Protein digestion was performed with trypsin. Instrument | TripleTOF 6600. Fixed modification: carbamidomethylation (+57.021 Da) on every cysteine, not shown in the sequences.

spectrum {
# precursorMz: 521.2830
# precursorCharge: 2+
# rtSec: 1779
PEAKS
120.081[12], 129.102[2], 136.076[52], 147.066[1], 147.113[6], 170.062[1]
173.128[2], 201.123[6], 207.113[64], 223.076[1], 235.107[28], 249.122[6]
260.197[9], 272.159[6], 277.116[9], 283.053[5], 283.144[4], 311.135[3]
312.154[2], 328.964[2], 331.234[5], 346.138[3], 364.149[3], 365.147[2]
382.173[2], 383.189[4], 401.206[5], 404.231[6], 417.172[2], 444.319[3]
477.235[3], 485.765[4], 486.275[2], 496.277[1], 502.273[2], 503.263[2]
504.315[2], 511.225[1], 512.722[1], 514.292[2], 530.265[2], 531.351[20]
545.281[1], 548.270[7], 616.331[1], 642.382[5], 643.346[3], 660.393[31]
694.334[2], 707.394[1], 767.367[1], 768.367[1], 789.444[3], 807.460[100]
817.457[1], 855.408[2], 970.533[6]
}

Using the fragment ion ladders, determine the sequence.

Precursor (2+) at m/z 521.2830: neutral mass 1040.551 Da.

The y ions, taken from the C-terminus, build up from water plus a proton (19.018):
y1 147.113: +128.095 = K
y2 260.197: +113.084 = L/I
y3 331.234: +71.037 = A
y4 444.319: +113.085 = L/I
y5 531.351: +87.032 = S
y6 660.393: +129.042 = E
y7 807.460: +147.067 = F
y8 970.533: +163.073 = Y
Subtracting the last y ion from MH+: 71.03 = A

b ladder, read from the N-terminal end, beginning with a proton (1.007):
b2 235.107: +234.100 = a mass that would fit A + Y, or F + S, or H + P
b3 382.173: +147.066 = F
b4 511.225: +129.052 = E

With a calculated mass of 1040.554 Da, AYFESLALK is the matched peptide. Telling L from I takes more than these masses.

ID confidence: 99%
Peak labels: 147.113 (y1) | 260.197 (y2) | 331.234 (y3) | 444.319 (y4) | 531.351 (y5) | 660.393 (y6) | 807.460 (y7) | 404.231 (y7 2+) | 970.533 (y8) | 485.765 (y8 2+) | 235.107 (b2) | 382.173 (b3) | 511.225 (b4) | 129.102 (y1-H2O) | 642.382 (y6-H2O) | 789.444 (y7-H2O) | 207.113 (a2) | 173.128 (internal-SL-CO) | 201.123 (internal-SL) | 249.122 (internal-FE-CO) | 272.159 (internal-SLA) | 277.116 (internal-FE) | 346.138 (internal-FES-H2O) | 364.149 (internal-FES) | 401.206 (internal-ESLA) | 477.235 (internal-FESL) | 120.081 (imm. F) | 136.076 (imm. Y)